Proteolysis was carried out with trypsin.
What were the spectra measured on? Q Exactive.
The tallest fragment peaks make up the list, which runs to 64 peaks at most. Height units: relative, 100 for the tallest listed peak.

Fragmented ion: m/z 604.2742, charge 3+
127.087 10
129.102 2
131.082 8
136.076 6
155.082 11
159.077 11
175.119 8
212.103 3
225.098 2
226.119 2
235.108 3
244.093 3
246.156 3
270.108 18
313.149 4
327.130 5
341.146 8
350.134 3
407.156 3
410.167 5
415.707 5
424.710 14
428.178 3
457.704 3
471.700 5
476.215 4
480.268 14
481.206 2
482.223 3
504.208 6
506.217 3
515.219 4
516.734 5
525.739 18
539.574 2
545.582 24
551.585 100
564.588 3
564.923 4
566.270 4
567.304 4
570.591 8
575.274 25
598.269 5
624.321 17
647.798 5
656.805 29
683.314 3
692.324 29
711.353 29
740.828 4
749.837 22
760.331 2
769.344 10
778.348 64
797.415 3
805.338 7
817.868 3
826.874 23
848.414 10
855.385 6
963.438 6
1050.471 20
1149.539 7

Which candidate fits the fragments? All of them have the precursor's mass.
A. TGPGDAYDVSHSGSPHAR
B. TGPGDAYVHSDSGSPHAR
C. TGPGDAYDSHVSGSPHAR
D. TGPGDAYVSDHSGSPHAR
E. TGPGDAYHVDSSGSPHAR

TGPGDAYVSDHSGSPHAR, labeled D. How many b and y ions does each candidate match? 19 for A, 19 for B, 17 for C, 23 for D and 17 for E.

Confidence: 99%
Assignments:
127.087 → int. GP-CO
131.082 → a2
136.076 → immonium Y
155.082 → int. GP
159.077 → b2
175.119 → y1
212.103 → int. GPG
225.098 → int. HS
235.108 → int. AY
244.093 → int. GDA
246.156 → y2
270.108 → int. PGD
313.149 → b4
327.130 → int. GPGD
341.146 → int. PGDA
350.134 → int. DAY
407.156 → int. GDAY
410.167 → b5-H2O
415.707 → y8-H2O++
424.710 → y8++
428.178 → b5
480.268 → y4
481.206 → b6-H2O
482.223 → y9++
504.208 → int. PGDAY
516.734 → y10-H2O++
525.739 → y10++
551.585 → y16+++
566.270 → y11-H2O++
567.304 → y5
570.591 → y17+++
575.274 → y11++
598.269 → precursor-H2O+++
624.321 → y6
647.798 → y12-H2O++
656.805 → y12++
683.314 → y13-H2O++
692.324 → y13++
711.353 → y7
740.828 → y14-H2O++
749.837 → y14++
769.344 → y15-H2O++
778.348 → y15++
817.868 → y16-H2O++
826.874 → y16++
848.414 → y8
855.385 → y17++
963.438 → y9
1050.471 → y10
1149.539 → y11